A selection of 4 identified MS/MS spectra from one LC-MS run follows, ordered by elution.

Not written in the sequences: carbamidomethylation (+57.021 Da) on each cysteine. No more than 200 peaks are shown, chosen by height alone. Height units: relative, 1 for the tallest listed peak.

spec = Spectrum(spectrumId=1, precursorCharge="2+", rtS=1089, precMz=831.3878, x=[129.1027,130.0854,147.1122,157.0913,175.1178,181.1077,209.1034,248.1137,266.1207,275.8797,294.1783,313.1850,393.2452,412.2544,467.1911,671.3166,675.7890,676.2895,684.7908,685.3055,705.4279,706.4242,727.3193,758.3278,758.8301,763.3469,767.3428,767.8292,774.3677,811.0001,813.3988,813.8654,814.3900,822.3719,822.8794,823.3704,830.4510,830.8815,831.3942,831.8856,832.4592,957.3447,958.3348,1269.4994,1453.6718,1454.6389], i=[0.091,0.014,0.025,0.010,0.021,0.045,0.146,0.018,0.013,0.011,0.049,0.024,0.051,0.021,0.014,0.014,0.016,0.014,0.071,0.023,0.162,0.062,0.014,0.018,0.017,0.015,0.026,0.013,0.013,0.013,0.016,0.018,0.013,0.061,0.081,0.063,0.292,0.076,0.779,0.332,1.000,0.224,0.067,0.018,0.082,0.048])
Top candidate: HAGSNGACSDPSKVFK [fairly high, 90%]
Fragment assignments:
y1-18: 129.10
y1-17: 130.09
y1: 147.11
a2: 181.11
b2: 209.10
b3-18: 248.11
b3: 266.12
y2: 294.18
internal PSK: 313.19
y3: 393.25
internal PSKV: 412.25
b5: 467.19
b14-18^2: 675.79
b14-18^2+i: 676.29
b14^2: 684.79
y6: 705.43
y14^2: 727.32
b15^2: 758.33
b15^2+i: 758.83
prec-18^2: 822.37
prec-17^2: 822.88
b10: 957.34
b13: 1269.50
y14: 1453.67

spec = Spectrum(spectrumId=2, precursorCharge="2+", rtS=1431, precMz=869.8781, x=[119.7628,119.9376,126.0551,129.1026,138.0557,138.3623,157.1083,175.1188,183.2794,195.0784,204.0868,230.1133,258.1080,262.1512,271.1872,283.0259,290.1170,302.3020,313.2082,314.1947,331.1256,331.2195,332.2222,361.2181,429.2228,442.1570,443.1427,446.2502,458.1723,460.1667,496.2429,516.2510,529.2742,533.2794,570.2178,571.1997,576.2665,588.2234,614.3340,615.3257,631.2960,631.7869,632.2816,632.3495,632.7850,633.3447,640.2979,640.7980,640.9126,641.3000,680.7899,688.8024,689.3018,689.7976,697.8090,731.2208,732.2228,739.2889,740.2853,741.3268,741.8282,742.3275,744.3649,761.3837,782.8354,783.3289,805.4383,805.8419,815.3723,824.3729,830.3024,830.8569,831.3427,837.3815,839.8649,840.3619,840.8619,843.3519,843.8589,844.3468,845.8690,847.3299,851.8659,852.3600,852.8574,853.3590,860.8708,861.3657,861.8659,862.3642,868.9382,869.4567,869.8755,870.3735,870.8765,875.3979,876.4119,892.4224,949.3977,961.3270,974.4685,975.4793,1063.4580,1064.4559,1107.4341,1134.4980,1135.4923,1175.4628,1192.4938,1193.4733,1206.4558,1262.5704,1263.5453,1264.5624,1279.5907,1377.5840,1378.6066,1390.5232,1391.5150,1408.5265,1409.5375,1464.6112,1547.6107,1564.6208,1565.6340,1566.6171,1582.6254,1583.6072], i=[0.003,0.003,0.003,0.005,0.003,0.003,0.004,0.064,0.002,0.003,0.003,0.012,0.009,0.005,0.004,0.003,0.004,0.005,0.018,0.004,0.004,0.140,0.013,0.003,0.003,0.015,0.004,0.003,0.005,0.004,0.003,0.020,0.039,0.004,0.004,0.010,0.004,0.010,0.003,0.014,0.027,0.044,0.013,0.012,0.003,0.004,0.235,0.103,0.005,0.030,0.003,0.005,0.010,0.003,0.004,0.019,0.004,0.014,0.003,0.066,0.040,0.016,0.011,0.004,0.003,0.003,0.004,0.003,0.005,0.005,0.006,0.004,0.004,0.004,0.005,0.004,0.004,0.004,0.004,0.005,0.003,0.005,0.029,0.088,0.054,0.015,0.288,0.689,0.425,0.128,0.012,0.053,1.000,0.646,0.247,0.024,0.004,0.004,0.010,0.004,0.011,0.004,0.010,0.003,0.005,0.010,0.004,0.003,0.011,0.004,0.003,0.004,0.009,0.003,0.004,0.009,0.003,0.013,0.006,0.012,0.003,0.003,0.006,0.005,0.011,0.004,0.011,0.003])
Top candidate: QESDQCVMEVSDRR [fairly high, 90%]
Fragment assignments:
y1-18: 157.11
y1: 175.12
a2: 230.11
b2: 258.11
y2-18: 313.21
y2-17: 314.19
internal SDQ: 331.13
y2: 331.22
y2+i: 332.22
y3-17: 429.22
b4-18: 442.16
b4-17: 443.14
y3: 446.25
b4: 460.17
y4-17: 516.25
y4: 533.28
b5-18: 570.22
b5-17: 571.20
y9^2: 576.27
b5: 588.22
y5-18: 614.33
y5-17: 615.33
y10-18^2: 631.30
y10-17^2: 631.79
y5: 632.35
y10^2: 640.30
y10^2+i: 640.80
y10^2+2i: 641.30
y11-18^2: 688.80
y11-17^2: 689.30
y11-17^2+i: 689.80
y11^2: 697.81
y12^2: 741.33
y12^2+i: 741.83
y12^2+2i: 742.33
y6-17: 744.36
y6: 761.38
y13^2: 805.84
b7-17: 830.30
b7: 847.33
prec-18^2: 860.87
prec-17^2: 861.37
prec-17^2+i: 861.87
prec-17^2+2i: 862.36
prec^2: 869.88
prec^2+i: 870.37
prec^2+2i: 870.88
y7-17: 875.40
y7: 892.42
y8-17: 974.47
y8-17+i: 975.48
y9-17: 1134.50
y9-17+i: 1135.49
y10-17: 1262.57
y10: 1279.59
y11-17: 1377.58
b12-18: 1390.52
b12-18+i: 1391.52
b12: 1408.53
b12+i: 1409.54
y12-17: 1464.61
b13-17: 1547.61
b13: 1564.62

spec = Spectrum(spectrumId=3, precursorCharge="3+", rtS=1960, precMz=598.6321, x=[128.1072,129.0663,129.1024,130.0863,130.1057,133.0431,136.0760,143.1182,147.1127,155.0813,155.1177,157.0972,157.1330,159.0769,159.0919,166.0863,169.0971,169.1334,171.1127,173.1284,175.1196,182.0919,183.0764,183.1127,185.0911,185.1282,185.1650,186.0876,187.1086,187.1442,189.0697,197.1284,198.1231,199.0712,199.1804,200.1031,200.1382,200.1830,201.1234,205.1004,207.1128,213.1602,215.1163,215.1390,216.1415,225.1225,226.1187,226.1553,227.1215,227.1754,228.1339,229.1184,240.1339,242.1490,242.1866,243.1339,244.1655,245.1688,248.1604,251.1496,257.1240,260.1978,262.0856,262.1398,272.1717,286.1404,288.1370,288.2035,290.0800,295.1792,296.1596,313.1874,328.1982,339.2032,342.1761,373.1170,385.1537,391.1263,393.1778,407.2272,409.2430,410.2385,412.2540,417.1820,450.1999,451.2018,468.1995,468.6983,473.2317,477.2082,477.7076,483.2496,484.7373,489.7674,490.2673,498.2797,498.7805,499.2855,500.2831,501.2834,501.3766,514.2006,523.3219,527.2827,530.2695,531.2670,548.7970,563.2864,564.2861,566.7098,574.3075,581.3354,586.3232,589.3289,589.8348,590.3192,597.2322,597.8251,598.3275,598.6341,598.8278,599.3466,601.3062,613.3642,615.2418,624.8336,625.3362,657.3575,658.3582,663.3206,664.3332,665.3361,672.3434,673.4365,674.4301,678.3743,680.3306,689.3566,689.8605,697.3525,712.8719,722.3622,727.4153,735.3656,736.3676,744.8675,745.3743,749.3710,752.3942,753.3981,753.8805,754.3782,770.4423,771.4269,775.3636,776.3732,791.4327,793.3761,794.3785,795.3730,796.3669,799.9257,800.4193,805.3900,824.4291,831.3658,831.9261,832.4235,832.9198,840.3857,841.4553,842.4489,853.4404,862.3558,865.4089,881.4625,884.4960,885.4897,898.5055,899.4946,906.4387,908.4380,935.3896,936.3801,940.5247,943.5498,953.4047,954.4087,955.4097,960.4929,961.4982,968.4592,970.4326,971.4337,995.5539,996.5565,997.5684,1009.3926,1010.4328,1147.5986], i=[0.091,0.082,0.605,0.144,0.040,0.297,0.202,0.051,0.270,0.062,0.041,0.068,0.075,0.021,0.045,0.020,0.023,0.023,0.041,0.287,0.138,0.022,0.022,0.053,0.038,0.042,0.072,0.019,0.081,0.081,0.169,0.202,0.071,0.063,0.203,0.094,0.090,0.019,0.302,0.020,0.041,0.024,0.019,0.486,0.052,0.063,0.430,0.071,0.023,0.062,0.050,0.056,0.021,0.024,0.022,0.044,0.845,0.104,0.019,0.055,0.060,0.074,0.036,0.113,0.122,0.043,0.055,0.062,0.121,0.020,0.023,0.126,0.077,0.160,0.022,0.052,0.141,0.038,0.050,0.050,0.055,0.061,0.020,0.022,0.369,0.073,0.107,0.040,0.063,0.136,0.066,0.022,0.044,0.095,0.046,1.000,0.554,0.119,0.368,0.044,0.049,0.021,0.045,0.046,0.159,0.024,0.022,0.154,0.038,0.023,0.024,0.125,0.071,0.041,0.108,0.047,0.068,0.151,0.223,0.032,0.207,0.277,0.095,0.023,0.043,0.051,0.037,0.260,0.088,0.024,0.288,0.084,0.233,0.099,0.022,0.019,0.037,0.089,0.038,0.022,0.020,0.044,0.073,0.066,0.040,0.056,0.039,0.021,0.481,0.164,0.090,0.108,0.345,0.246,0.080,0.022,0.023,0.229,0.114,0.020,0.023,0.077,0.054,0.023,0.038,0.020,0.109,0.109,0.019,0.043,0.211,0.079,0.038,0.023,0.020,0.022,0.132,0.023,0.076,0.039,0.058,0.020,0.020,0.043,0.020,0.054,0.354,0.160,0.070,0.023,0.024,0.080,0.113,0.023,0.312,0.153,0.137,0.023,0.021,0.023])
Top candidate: MGVEETGM[Oxidation]GNVGDKILK [fairly high, 90%]
Fragment assignments:
y1-18: 129.10
y1-17: 130.09
y1-18+i: 130.11
y1: 147.11
y3^2: 187.14
b2: 189.07
y2-18: 242.19
y2: 260.20
b3: 288.14
b4: 417.18
y4: 501.38
y11^2: 574.31
prec^3: 598.63
y12^2: 624.83
y12^2+i: 625.34
y13-64^2: 657.36
y6: 673.44
y13^2: 689.36
y13^2+i: 689.86
y14-18^2: 744.87
y14-18^2+i: 745.37
y14^2: 753.88
y14^2+i: 754.38
y16-64^2: 799.93
y16^2: 831.93
y16^2+i: 832.42
y16^2+2i: 832.92
y9: 943.55
y11: 1147.60

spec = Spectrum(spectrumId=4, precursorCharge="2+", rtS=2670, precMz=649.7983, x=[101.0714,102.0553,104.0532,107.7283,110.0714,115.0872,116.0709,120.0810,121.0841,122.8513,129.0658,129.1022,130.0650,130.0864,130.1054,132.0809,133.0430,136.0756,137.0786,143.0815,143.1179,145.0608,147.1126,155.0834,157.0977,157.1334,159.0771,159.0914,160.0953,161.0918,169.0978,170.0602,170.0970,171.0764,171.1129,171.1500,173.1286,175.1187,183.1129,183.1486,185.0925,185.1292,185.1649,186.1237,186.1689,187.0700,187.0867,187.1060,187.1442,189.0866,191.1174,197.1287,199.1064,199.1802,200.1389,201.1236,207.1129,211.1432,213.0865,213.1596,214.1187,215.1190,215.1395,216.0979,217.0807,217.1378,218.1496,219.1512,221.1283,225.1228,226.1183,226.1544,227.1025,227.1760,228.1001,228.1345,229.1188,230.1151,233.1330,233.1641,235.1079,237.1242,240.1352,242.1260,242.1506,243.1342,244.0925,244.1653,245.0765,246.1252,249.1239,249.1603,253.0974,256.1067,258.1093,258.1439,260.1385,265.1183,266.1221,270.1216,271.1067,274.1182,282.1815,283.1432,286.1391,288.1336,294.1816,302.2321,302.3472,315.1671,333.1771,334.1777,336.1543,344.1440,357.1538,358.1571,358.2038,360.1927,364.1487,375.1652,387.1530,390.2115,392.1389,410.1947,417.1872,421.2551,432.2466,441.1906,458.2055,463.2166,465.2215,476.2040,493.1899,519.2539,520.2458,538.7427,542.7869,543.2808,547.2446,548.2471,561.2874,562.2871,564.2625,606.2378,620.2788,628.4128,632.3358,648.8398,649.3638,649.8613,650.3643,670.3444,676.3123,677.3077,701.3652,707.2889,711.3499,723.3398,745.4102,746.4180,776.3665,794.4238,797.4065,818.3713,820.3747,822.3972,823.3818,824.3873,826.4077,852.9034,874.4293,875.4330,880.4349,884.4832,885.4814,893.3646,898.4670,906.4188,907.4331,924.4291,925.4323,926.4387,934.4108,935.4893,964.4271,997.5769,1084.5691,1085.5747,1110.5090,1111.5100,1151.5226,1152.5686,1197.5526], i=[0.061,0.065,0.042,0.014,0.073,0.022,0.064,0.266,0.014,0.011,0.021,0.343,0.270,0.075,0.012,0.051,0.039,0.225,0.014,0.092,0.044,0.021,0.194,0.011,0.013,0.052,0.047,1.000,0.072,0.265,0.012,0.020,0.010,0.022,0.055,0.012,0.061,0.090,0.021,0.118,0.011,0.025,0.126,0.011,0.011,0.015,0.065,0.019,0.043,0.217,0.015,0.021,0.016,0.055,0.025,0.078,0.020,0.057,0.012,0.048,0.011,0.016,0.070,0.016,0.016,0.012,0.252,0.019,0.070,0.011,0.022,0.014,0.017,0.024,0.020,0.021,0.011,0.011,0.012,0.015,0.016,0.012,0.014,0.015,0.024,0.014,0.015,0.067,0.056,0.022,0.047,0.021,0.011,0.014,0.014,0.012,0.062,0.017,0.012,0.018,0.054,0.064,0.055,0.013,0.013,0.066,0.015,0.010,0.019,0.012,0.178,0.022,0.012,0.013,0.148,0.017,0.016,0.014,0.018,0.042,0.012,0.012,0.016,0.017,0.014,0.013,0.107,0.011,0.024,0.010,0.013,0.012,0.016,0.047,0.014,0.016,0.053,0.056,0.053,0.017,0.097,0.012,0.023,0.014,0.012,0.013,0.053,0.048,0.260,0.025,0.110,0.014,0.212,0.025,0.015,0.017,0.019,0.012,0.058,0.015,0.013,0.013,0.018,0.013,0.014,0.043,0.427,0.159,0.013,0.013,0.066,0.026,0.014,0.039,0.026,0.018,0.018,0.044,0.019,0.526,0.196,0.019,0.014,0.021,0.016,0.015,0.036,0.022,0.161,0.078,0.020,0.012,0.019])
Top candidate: TSWTFDEVDAK [high, 99%]
Fragment assignments:
immonium E: 102.06
immonium F: 120.08
immonium F+i: 121.08
y1-18: 129.10
y1-17: 130.09
y1-18+i: 130.11
y1: 147.11
internal DA-28: 159.08
immonium W: 159.09
immonium W+i: 160.10
a2: 161.09
b2-18: 171.08
internal DA: 187.07
b2: 189.09
y2-18: 200.14
y2-17: 201.12
internal DE-28: 217.08
y2: 218.15
y2+i: 219.15
internal TF-28: 221.13
internal EV: 229.12
internal DE: 245.08
internal SW-28: 246.13
internal TF: 249.12
internal SW-18: 256.11
internal WT-28: 260.14
internal WT-18: 270.12
internal SW: 274.12
internal VDA: 286.14
internal WT: 288.13
y3-18: 315.17
y3: 333.18
y3+i: 334.18
internal DEV: 344.14
b3-18: 357.15
b3-18+i: 358.16
internal TFD: 364.15
b3: 375.17
y4: 432.25
b4-18: 458.21
internal TFDE: 493.19
y5-18: 543.28
y9-17^2: 547.24
y5: 561.29
y5+i: 562.29
y6: 676.31
y7: 823.38
y7+i: 824.39
y8-18: 906.42
y8: 924.43
y8+i: 925.43
y8+2i: 926.44
y9: 1110.51
y9+i: 1111.51
Likely interfering peptide: AAVAEMKDGDVILLENTR/3 at m/z 649.01, with b2 143.08, y1 175.12, b3 242.15, y3 390.21, y4 519.25, y5 632.34, b7 701.37

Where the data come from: Digestion protease: trypsin.